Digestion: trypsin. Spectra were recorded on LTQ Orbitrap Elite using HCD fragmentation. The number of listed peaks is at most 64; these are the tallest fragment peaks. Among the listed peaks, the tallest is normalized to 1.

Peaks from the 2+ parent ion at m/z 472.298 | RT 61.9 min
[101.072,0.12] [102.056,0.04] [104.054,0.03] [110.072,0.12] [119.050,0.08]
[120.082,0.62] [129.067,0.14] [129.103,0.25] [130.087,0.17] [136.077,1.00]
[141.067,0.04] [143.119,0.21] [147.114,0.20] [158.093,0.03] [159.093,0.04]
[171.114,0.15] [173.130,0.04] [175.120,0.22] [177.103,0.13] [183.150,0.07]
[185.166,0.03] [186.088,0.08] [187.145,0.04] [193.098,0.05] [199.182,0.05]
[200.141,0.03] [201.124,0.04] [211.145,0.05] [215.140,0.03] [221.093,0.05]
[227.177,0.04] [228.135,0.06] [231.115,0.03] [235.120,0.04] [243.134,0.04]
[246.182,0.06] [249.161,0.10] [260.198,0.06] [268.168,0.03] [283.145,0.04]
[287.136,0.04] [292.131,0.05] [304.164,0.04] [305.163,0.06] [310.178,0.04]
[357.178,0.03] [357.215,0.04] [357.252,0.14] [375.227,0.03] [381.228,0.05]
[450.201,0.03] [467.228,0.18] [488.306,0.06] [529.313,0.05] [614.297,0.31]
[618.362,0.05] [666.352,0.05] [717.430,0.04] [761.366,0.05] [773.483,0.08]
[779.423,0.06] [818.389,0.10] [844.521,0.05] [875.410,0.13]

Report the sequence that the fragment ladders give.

Precursor record: m/z 472.298 | charge 2+ | neutral mass 942.581 Da.

For the y series, read from the C-terminus and start from water plus a proton (19.018):
y1 147.114: +128.096 = K
y2 246.182: +99.068 = V
y3 375.227: +129.045 = E
y4 488.306: +113.079 = L/I
y ion 773.483: +285.177 = a gap, left open
y ion 844.521: +71.038 = A
Going from the last y ion to the whole peptide (MH+): 99.07 = V

So far the sequence reads VA[285.177]LEVK, with masses in place of the unread parts. L = Leu or Ile.

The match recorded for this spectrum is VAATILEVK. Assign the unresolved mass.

- ATI: calculated 285.169, observed 285.177
Calculated mass 942.575 Da; observed 942.581 Da.

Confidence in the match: near certain
Matched peaks: 129.10 [y1-H2O] | 143.12 [a2] | 147.11 [y1] | 130.09 [y1-NH3] | 171.11 [b2] | 773.48 [y7] | 488.31 [y4] | 246.18 [y2] | 844.52 [y8] | 102.06 [imm. E] | 357.22 [y3-H2O] | 375.23 [y3]